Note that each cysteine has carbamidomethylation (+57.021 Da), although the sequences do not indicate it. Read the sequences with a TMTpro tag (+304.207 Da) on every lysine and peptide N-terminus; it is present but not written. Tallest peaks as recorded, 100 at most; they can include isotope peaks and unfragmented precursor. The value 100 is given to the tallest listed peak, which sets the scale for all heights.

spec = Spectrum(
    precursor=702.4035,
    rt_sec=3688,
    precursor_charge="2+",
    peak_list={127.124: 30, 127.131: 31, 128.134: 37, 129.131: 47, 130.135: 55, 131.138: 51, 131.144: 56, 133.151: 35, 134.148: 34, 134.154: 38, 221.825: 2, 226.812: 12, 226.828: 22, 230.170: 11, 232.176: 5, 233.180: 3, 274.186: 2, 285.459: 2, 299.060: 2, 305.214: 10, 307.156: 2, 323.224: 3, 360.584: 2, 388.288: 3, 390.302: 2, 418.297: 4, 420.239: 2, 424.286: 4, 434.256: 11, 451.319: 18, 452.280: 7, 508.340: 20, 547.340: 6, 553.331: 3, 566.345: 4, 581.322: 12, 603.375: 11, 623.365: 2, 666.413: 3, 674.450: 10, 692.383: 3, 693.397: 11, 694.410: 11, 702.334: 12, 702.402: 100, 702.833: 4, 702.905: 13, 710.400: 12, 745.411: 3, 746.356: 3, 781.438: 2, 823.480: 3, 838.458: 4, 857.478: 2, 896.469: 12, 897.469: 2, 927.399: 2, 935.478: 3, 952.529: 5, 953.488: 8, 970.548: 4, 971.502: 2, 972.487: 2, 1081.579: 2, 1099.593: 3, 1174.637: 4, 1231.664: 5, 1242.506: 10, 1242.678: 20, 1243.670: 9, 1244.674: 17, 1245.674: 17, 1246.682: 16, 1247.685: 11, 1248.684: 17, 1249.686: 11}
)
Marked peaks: 451.319 (y1 +K), 508.340 (y2 +G), 623.365 (y3 +D), 710.400 (y4 +S), 823.480 (y5 +I), 952.529 (y6 +E), 452.280 (b1 +F), 581.322 (b2 +E), 694.410 (b3 +I), 781.438 (b4 +S), 896.469 (b5 +D), 953.488 (b6 +G), 692.383 (y4-H2O), 935.478 (b6-H2O), 424.286 (a1), 553.331 (a2), 666.413 (a3), 693.397 (p-H2O²⁺), 702.402 (p²⁺), 305.214 (whole tag), 127.124 (reporter), 127.131 (reporter), 128.134 (reporter), 129.131 (reporter), 130.135 (reporter), 131.138 (reporter), 131.144 (reporter), 133.151 (reporter), 134.148 (reporter), 134.154 (reporter), 702.905 (p²⁺ 13C), 897.469 (b5 13C)
Candidate: FEISDGK (0.99)
Molecular formula: C51[13C]14H104N10[15N]4O19
Monoisotopic mass: 1402.7953 Da
Matched intensity: 69%
From protein: Uncharacterized protein (Bd2680, Q6MJT8)
Location: 205-211
Protein's organism: Bdellovibrio bacteriovorus
Residues whose order the peaks leave open: none

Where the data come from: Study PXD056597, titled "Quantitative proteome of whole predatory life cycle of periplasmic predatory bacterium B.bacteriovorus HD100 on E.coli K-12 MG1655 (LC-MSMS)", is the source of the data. Source organism: Bdellovibrio bacteriovorus HD100. Experimental condition: strain: HD100 and K-12 MG1655; material: cell pellet; genotype: wild type; medium: Ca/HEPES buffer. Proteins were proteolysed with trypsin. The spectra were recorded on Orbitrap Fusion Lumos.